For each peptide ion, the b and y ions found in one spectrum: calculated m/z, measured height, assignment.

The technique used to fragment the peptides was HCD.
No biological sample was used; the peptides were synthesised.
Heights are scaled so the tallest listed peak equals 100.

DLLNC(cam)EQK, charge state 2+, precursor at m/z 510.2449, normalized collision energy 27
147.113|7% (y1),
229.118|70% (b2),
275.171|7% (y2),
339.647|1% (y5(2+)),
342.202|8% (b3),
396.189|26% (y6(2+)),
404.214|4% (y3),
452.731|3% (y7(2+)),
456.245|2% (b4),
564.245|20% (y4),
616.276|1% (b5),
678.288|90% (y5),
791.372|100% (y6)

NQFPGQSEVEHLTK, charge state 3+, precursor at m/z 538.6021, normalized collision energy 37
147.113|20% (y1),
243.109|100% (b2),
248.160|43% (y2),
249.655|2% (y4(2+)),
361.245|24% (y3),
363.711|3% (y6(2+)),
390.177|39% (b3),
471.748|5% (y8(2+)),
487.230|1% (b4),
498.303|39% (y4),
535.777|3% (y9(2+)),
544.251|3% (b5),
564.288|11% (y10(2+)),
612.815|70% (y11(2+)),
627.346|31% (y5),
686.349|10% (y12(2+)),
726.414|32% (y6),
855.457|17% (y7),
942.489|48% (y8),
1070.548|7% (y9),
1127.569|37% (y10),
1224.622|5% (y11)

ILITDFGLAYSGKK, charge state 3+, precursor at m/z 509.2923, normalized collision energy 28
147.113|2% (y1),
227.175|32% (b2),
291.666|1% (y5(2+)),
327.184|2% (y6(2+)),
332.229|3% (y3),
340.259|1% (b3),
412.237|1% (y8(2+)),
419.261|6% (y4),
485.771|8% (y9(2+)),
543.285|9% (y10(2+)),
556.334|1% (b5),
582.325|11% (y5),
593.809|44% (y11(2+)),
650.351|100% (y12(2+)),
653.362|20% (y6),
706.893|32% (y13(2+)),
760.424|4% (b7),
766.446|5% (y7),
823.467|17% (y8),
970.536|9% (y9),
1085.563|14% (y10),
1186.610|11% (y11)

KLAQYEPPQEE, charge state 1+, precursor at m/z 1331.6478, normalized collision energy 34
148.060|2% (y1),
405.162|1% (y3),
441.282|2% (b4),
502.214|11% (y4),
599.267|100% (y5),
604.345|4% (b5),
733.388|15% (b6),
830.441|4% (b7),
1055.552|1% (b9),
1184.595|2% (b10)

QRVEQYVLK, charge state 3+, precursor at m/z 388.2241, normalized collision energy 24
143.087|3% (b2(2+)),
147.113|70% (y1),
180.136|5% (y3(2+)),
257.143|11% (b4(2+)),
260.197|100% (y2),
261.668|9% (y4(2+)),
285.167|14% (b2),
321.172|13% (b5(2+)),
325.697|2% (y5(2+)),
359.265|72% (y3),
384.235|8% (b3),
402.704|5% (b6(2+)),
513.278|74% (b4),
517.803|17% (y8(2+)),
522.329|88% (y4),
641.337|40% (b5),
650.387|17% (y5),
779.430|4% (y6),
804.400|15% (b6),
878.498|3% (y7),
903.468|5% (b7)

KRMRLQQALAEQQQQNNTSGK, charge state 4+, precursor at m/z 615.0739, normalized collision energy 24
147.113|3% (y1),
204.134|12% (y2),
291.166|17% (y3),
338.199|1% (b8(3+)),
374.683|5% (y7(2+)),
375.894|1% (b9(3+)),
392.214|10% (y4),
399.573|5% (b10(3+)),
438.712|8% (y8(2+)),
442.587|16% (b11(3+)),
485.273|28% (b12(3+)),
502.741|9% (y9(2+)),
506.257|12% (y5),
506.795|4% (b8(2+)),
527.960|27% (b13(3+)),
563.337|30% (b9(2+)),
566.771|5% (y10(2+)),
570.646|25% (b14(3+)),
598.856|59% (b10(2+)),
613.332|15% (b15(3+)),
620.300|40% (y6),
651.346|6% (b16(3+)),
663.377|100% (b11(2+)),
689.361|7% (b17(3+)),
723.043|13% (b18(3+)),
727.406|81% (b12(2+)),
748.358|38% (y7),
752.054|4% (b19(3+)),
771.061|3% (b20(3+)),
791.436|38% (b13(2+)),
855.465|12% (b14(2+)),
876.417|26% (y8),
919.494|2% (b15(2+)),
1004.476|7% (y9)

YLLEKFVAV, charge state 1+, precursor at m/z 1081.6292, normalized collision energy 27
277.155|10% (b2),
390.239|9% (b3),
519.281|21% (b4),
563.355|14% (y5),
647.376|20% (b5),
692.398|7% (y6),
794.445|66% (b6),
805.482|4% (y7),
893.513|100% (b7),
964.550|62% (b8)

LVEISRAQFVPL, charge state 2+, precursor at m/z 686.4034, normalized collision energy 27
213.160|6% (b2),
229.155|100% (y2),
328.223|3% (y3),
342.202|2% (b3),
449.261|3% (b8(2+)),
522.795|6% (b9(2+)),
897.515|5% (b8),
917.520|2% (y8),
1030.604|2% (y9),
1044.584|12% (b9),
1143.652|54% (b10),
1159.647|3% (y10)

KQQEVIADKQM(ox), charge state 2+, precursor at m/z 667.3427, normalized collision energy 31
166.053|27% (y1),
257.161|36% (b2),
294.112|55% (y2),
385.219|18% (b3),
422.207|55% (y3),
514.262|18% (b4),
537.234|45% (y4),
584.820|55% (b10(2+)),
603.295|9% (y10(2+)),
608.271|100% (y5),
613.330|55% (b5),
721.355|82% (y6),
726.414|55% (b6),
797.452|27% (b7),
820.423|45% (y7),
912.479|55% (b8),
949.466|27% (y8),
1040.573|55% (b9),
1077.525|45% (y9),
1205.583|9% (y10)

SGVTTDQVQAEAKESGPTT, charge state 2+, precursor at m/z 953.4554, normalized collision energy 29
120.066|1% (y1),
145.061|3% (b2),
221.113|6% (y2),
244.129|42% (b3),
318.166|50% (y3),
345.177|40% (b4),
375.187|20% (y4),
462.219|13% (y5),
561.251|24% (b6),
591.262|12% (y6),
689.310|38% (b7),
719.357|66% (y7),
781.371|3% (y15(2+)),
788.378|44% (b8),
790.394|82% (y8),
831.894|4% (y16(2+)),
843.402|10% (b17(2+)),
893.926|2% (b18(2+)),
916.437|13% (b9),
919.437|67% (y9),
987.474|13% (b10),
990.474|100% (y10),
1116.517|8% (b11),
1118.532|100% (y11),
1187.554|10% (b12),
1217.601|64% (y12),
1315.649|2% (b13),
1345.659|24% (y13),
1444.691|11% (b14),
1460.686|29% (y14),
1531.724|13% (b15),
1561.734|17% (y15),
1588.745|10% (b16),
1662.782|6% (y16)

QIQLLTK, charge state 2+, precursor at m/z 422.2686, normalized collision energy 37
147.113|59% (y1),
242.150|37% (b2),
248.160|100% (y2),
361.245|39% (y3),
370.208|3% (b3),
474.329|21% (y4),
602.387|10% (y5),
715.471|1% (y6)

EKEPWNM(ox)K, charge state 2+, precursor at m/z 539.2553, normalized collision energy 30
147.113|26% (y1),
258.145|12% (b2),
294.148|10% (y2),
346.165|7% (y5(2+)),
387.187|42% (b3),
408.191|20% (y3),
474.734|9% (y7(2+)),
594.270|8% (y4),
670.320|2% (b5),
691.323|100% (y5),
784.362|2% (b6),
820.366|21% (y6),
931.398|3% (b7)